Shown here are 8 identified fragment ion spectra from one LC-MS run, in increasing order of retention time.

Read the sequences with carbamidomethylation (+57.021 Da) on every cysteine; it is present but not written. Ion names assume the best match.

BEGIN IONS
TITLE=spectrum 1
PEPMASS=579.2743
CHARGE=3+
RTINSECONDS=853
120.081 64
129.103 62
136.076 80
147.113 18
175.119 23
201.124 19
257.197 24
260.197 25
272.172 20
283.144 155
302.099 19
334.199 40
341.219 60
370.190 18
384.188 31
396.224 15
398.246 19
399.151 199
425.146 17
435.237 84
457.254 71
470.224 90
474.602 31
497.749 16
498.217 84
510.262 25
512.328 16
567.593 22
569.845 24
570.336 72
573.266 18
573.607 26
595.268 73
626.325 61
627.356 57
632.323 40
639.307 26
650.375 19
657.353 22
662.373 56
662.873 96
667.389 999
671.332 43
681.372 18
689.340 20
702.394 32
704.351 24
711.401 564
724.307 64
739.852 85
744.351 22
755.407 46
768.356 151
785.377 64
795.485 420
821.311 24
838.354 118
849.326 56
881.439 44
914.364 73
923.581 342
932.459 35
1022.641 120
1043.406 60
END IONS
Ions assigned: y1 +R at 175.119, y3 +PY at 435.237, y4 +C at 595.268, y5 +E at 724.307, y6 +N at 838.354, y11²⁺ at 739.852, b6 at 785.377, b4-NH3 at 510.262, b5-NH3 at 639.307, b6-NH3 at 768.356, b6-H2O²⁺ at 384.188, b7-NH3 at 881.439, b8-H2O²⁺ at 497.749, precursor-H2O³⁺ at 573.266, precursor-NH3³⁺ at 573.607, immonium Y at 136.076
Leading candidate: QELREEINECPYR
P(correct): 99%
Error: +0.9 ppm
Bonds covered: 7 of 12
Measured neutral mass: 1734.801 Da

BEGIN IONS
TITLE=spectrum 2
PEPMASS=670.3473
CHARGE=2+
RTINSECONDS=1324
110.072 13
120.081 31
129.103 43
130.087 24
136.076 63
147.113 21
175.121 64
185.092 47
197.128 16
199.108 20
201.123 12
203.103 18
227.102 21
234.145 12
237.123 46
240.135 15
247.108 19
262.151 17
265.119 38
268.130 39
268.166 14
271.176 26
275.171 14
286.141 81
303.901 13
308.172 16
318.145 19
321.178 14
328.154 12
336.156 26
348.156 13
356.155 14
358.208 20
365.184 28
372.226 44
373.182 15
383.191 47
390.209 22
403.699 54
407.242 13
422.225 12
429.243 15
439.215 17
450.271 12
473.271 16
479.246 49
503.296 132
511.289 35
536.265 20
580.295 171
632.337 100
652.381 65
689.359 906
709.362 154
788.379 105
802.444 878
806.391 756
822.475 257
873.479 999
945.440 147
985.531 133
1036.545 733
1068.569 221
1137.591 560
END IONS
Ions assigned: y1 +R at 175.121, y2 +S at 262.151, y3 +Q at 390.209, y4 +L at 503.296, y5 +E at 632.337, y6 +G at 689.359, y7 +L at 802.444, y8 +A at 873.479, y9 +Y at 1036.545, y10 +T at 1137.591, b2 +TT at 203.103, y3-NH3 at 373.182, b2-H2O at 185.092, b3-H2O at 286.141, int TY-CO at 237.123, int TY-H2O at 247.108, int TY at 265.119, int TYA-H2O at 318.145, int TYA at 336.156, immonium Y at 136.076
Leading candidate: TTTYALGELQSR
P(correct): 99%
Error: +1.6 ppm
Bonds covered: 10 of 11
Measured neutral mass: 1338.680 Da

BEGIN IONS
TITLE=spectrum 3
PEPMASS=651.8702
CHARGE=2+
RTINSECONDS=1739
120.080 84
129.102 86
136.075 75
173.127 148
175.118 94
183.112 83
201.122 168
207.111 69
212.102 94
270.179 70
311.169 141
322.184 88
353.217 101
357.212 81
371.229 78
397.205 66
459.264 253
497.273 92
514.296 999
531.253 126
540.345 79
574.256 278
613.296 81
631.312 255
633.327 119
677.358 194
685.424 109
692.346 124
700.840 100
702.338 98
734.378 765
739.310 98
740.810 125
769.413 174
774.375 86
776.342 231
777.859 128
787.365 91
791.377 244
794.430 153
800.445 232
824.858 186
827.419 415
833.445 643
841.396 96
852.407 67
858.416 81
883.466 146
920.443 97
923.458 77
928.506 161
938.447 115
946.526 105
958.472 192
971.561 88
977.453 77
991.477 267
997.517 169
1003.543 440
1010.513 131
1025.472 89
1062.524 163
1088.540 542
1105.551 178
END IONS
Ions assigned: y5 at 514.296, y6 +Y at 677.358, y7 +G at 734.378, y8 +V at 833.445, y9 +L at 946.526, y10 +G at 1003.543, b2 +VT at 201.122, b4 +VG at 357.212, y1-H2O at 129.102, y5-NH3 at 497.273, b2-H2O at 183.112, a2 at 173.127, int VGL at 270.179, int PNV at 311.169, int TVGL at 371.229, immonium Y at 136.075
Leading candidate: VTVGLVGYPNVGK
P(correct): 99%
Error: -6.5 ppm
Bonds covered: 7 of 12
Measured neutral mass: 1301.726 Da

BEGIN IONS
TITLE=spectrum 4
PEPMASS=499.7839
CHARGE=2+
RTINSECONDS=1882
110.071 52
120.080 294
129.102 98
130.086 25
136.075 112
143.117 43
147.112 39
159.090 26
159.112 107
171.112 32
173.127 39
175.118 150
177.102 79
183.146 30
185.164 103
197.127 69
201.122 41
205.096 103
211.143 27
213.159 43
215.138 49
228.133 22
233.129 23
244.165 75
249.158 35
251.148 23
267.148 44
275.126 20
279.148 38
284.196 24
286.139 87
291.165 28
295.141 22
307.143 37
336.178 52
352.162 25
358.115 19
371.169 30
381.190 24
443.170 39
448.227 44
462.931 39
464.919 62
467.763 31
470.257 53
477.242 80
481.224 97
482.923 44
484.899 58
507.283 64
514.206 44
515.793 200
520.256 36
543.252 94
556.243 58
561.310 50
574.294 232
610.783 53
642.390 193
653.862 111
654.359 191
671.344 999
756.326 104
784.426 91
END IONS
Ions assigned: y1 +K at 147.112, y3 +SG at 291.165, y4 +W at 477.242, y5 +P at 574.294, y6 +P at 671.344, y6²⁺ at 336.178, y7 +I at 784.426, b2 +IT at 215.138, y1-H2O at 129.102, y1-NH3 at 130.086, b2-H2O at 197.127, int PWS at 371.169, int PPW at 381.190, immonium W at 159.090
Leading candidate: ITIPPWSGK
P(correct): 99%
Error: -6.4 ppm
Bonds covered: 6 of 8
Measured neutral mass: 997.553 Da

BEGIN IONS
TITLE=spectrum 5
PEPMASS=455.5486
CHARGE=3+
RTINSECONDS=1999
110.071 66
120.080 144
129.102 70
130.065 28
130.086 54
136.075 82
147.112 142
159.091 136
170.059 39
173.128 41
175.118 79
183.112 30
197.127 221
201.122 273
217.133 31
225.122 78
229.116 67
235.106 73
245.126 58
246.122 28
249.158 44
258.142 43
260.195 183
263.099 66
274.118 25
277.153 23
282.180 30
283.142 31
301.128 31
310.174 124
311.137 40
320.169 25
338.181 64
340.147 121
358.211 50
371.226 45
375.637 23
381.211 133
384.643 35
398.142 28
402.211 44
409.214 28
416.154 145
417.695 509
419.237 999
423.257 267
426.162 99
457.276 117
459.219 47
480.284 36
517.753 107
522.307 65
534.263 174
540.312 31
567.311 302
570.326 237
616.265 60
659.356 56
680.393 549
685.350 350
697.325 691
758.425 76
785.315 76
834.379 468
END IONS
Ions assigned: y1 +R at 175.118, y3 +PF at 419.237, y4 +D at 534.263, y5 +Y at 697.325, y6 +H at 834.379, y6²⁺ at 417.695, y8²⁺ +SI at 517.753, y3-NH3 at 402.211, int SI-CO at 173.128, int SI-H2O at 183.112, int SI at 201.122, int PF-CO at 217.133, int PF at 245.126, int SW-CO at 246.122, int SW at 274.118, int HY at 301.128, int SIH-H2O at 320.169, int SIH at 338.181, int HYD at 416.154, immonium H at 110.071, immonium F at 120.080, immonium Y at 136.075, immonium W at 159.091
Leading candidate: GSWSIHYDPFR
P(correct): 99%
Error: -5.1 ppm
Bonds covered: 6 of 10
Measured neutral mass: 1363.624 Da

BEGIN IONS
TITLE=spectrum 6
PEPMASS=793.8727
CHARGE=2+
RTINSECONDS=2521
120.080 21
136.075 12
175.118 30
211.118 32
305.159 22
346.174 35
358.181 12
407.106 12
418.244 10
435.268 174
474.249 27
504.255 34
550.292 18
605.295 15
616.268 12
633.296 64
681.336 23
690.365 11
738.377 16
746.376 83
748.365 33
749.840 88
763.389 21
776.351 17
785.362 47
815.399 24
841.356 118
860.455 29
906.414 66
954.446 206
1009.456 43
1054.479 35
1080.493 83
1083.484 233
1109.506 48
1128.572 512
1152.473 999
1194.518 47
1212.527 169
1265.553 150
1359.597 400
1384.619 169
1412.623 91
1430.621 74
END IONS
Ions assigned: y1 +R at 175.118, y3 +LF at 435.268, y4 +D at 550.292, y5 +M at 681.336, y6 +C at 841.356, y7 +L at 954.446, y8 +E at 1083.484, y9 +E at 1212.527, y10 +F at 1359.597, b4 at 504.255, b5 +E at 633.296, b6 +L at 746.376, b7 +C at 906.414, b9 +MD at 1152.473, b10 +L at 1265.553, b11 +F at 1412.623, y2-NH3 at 305.159, y3-NH3 at 418.244, y9-H2O at 1194.518, y11-NH3²⁺ at 749.840, b2-NH3 at 211.118, b3-NH3 at 358.181, b5-NH3 at 616.268, a11 at 1384.619, precursor-NH3²⁺ at 785.362, immonium F at 120.080
Leading candidate: ARFEELCMDLFR
P(correct): 99%
Error: -4.6 ppm
Bonds covered: 10 of 11
Measured neutral mass: 1585.731 Da

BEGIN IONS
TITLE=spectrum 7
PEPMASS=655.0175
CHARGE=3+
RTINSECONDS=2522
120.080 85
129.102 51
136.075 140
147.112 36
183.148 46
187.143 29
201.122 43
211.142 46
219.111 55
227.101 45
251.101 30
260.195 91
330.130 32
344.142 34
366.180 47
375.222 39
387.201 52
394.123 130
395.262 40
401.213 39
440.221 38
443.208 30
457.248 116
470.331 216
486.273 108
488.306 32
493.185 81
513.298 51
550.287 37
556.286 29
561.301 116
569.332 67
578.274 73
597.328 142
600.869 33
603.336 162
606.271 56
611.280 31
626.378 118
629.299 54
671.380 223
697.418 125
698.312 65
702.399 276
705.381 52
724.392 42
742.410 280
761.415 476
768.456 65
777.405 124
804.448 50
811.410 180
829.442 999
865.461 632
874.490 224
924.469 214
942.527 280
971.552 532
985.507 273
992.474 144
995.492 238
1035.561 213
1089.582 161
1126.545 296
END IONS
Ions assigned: y1 +K at 147.112, y3 +VE at 375.222, y4 +W at 561.301, y6 +SL at 761.415, y7 +I at 874.490, y8 +P at 971.552, y8²⁺ at 486.273, b5 at 629.299, b8 +ISY at 992.474, y1-H2O at 129.102, b5-H2O at 611.280, b7-H2O at 811.410, int SLW at 387.201, immonium F at 120.080, immonium Y at 136.075
Leading candidate: KHSEFISYPISLWVEK
P(correct): 90%
Error: +2.8 ppm
Bonds covered: 7 of 15
Measured neutral mass: 1962.031 Da

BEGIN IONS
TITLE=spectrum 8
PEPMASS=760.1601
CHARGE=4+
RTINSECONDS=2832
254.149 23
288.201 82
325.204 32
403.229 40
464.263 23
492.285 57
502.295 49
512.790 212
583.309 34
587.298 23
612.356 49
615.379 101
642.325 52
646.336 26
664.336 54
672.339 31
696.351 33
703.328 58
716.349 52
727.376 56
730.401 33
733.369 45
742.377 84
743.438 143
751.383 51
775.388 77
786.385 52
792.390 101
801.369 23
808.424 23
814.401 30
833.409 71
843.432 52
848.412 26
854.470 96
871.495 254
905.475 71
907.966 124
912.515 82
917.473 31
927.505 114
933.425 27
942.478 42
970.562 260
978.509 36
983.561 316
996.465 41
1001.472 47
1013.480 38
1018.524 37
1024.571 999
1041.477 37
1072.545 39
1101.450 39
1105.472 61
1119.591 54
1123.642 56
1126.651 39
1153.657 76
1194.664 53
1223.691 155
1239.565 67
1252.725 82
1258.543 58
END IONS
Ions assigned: y2 +LR at 288.201, y3 +D at 403.229, y4 +V at 502.295, y5 +L at 615.379, y6 +Q at 743.438, y7 +Q at 871.495, y8 +V at 970.562, y10 +GV at 1126.651, y11²⁺ +P at 612.356, y17²⁺ at 912.515, y21²⁺ at 1119.591, b14²⁺ at 751.383, b17²⁺ +LAE at 907.966, b23³⁺ at 808.424, b26³⁺ +LVD at 917.473, y7-NH3 at 854.470, b9-H2O at 1024.571, b9-H2O²⁺ at 512.790, b14-H2O²⁺ at 742.377, int PGV at 254.149
Leading candidate: IATKEEKELGDVSTLAEPGVVQQLVDLR
P(correct): 90%
Error: -7.6 ppm
Bonds covered: 12 of 27
Measured neutral mass: 3036.611 Da

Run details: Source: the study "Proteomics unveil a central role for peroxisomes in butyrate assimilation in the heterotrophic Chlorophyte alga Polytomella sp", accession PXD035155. The sample is from Polytomella sp. SAG 198.80. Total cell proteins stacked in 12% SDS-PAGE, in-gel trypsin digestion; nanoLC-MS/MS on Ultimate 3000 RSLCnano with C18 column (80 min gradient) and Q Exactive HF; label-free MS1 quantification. Conditions of this sample: strain: SAG 198.80; material: cells; medium: HAP medium with acetate (1 gC/L); time: exponential growth phase. The protein sample was treated with trypsin for digestion. The mass spectrometer used for acquisition was Q Exactive HF.